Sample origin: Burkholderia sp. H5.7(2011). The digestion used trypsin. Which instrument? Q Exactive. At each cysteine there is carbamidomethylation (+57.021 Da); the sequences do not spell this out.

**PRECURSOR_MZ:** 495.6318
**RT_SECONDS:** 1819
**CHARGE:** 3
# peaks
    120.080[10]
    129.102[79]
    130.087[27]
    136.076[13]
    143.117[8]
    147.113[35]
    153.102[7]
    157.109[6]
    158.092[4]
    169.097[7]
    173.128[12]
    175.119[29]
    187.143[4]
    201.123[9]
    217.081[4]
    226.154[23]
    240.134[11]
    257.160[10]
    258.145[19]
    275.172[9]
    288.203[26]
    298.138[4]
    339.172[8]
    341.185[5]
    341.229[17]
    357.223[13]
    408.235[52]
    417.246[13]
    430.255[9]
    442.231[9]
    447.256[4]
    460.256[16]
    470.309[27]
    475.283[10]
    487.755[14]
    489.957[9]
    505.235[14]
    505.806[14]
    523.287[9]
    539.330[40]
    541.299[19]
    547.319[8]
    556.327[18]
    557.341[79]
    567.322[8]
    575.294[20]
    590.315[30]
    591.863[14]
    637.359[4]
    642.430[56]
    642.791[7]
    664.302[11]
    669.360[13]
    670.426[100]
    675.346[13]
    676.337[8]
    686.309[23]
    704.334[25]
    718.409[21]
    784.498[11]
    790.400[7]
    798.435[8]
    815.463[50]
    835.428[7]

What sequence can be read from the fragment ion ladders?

The precursor sits at m/z 495.6318 with charge 3+, so the neutral mass is 1483.874 Da.

y ladder from the C-terminus, baseline water + proton = 19.018:
y1 147.113: +128.095 = K
y2 275.172: +128.059 = Q
y4 475.283: +200.111 = a gap that fits L/I + S, or T + V (order open)
y5 590.315: +115.032 = D
y6 718.409: +128.094 = K
y7 815.463: +97.054 = P
MH+ minus the last y ion: 669.42 = a gap, left open

The b ladder begins at 1.007 (a proton) and is read from the N-terminus:
b ion 357.223: +356.216 = a gap, left open
b ion 470.309: +113.086 = L/I
b ion 557.341: +87.032 = S
b ion 670.426: +113.085 = L/I

The steps fix [356.216 Da]LSLPKD[200.111 Da]QK, where a mass stands for residues that they leave open. L is written for L/I.

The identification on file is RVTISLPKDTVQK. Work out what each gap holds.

356.216 = RVT (calculated 356.217)
200.111 = TV (calculated 200.116)
Its calculated mass is 1483.872 Da, and the precursor gives 1483.874.

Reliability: confident
Fragment assignments: 147.113 (y1); 275.172 (y2); 475.283 (y4); 590.315 (y5); 718.409 (y6); 815.463 (y7); 408.235 (y7(2+)); 357.223 (b3); 470.309 (b4); 557.341 (b5); 670.426 (b6); 505.806 (b9(2+)); 556.327 (b10(2+)); 129.102 (y1-18); 130.087 (y1-17); 257.160 (y2-18); 258.145 (y2-17); 798.435 (y7-17); 120.080 (b2-17(2+)); 539.330 (b5-18); 547.319 (b10-18(2+)); 642.430 (a6); 489.957 (precursor-17(3+)); 173.128 (internal VT-28); 201.123 (internal VT); 217.081 (internal DT); 226.154 (internal PK); 341.185 (internal PKD); 442.231 (internal PKDT); 541.299 (internal PKDTV); 669.360 (internal PKDTVQ)